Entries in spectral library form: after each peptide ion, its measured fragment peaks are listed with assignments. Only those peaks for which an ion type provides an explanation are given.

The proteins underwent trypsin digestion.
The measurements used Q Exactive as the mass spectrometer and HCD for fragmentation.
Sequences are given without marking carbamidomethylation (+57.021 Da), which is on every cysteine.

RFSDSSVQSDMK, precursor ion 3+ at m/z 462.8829
(101.071 335) [immonium Q] (104.053 196) [immonium M] (120.081 602) [immonium F] (129.103 999) [y1-H2O] (130.087 235) [y1-NH3] (147.113 508) [y1]
(278.154 598) [y2] (480.212 336) [y4] (506.237 591) [b4] (575.258 229) [b5-H2O] (590.259 194) [y5-H2O] (591.249 429) [y5-NH3]
(593.267 343) [b5] (608.271 401) [y5] (652.304 207) [a6] (662.289 692) [b6-H2O] (680.301 671) [b6] (707.339 150) [y6]
Confidence in the match: confident, 99%

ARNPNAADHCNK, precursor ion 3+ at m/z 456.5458
(110.071 553) [immonium H] (129.102 281) [y1-H2O] (130.086 303) [y1-NH3] (211.118 260) [b2-NH3] (277.146 521) [b5^2] (279.627 269) [y4^2]
(342.188 999) [b3] (421.187 287) [y3] (553.281 682) [b5] (558.244 330) [y4] (596.323 253) [a6] (624.319 236) [b6]
(673.270 394) [y5] (744.302 292) [y6]
Confidence in the match: confident, 99%

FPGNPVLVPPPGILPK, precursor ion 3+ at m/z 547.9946
(120.081 999) [immonium F] (129.102 725) [y1-H2O] (244.165 379) [y2] (268.166 229) [int PGI] (269.124 396) [int PGN] (310.212 157) [int PVL]
(312.707 122) [y6^2] (361.235 523) [y7^2] (365.219 161) [int PPGI] (381.249 143) [int PGIL] (409.760 683) [y8^2] (416.193 391) [b4]
(462.271 189) [int PPPGI] (465.245 165) [int PGNPV] (478.302 389) [int PPGIL] (513.246 160) [b5] (575.356 456) [int PPPGIL] (578.330 179) [int PGNPVL]
(612.315 426) [b6] (624.409 581) [y6] (697.405 150) [a7] (708.373 203) [b7-NH3] (721.461 883) [y7] (725.399 487) [b7]
(818.514 957) [y8] (824.464 172) [b8]
Confidence in the match: confident, 99%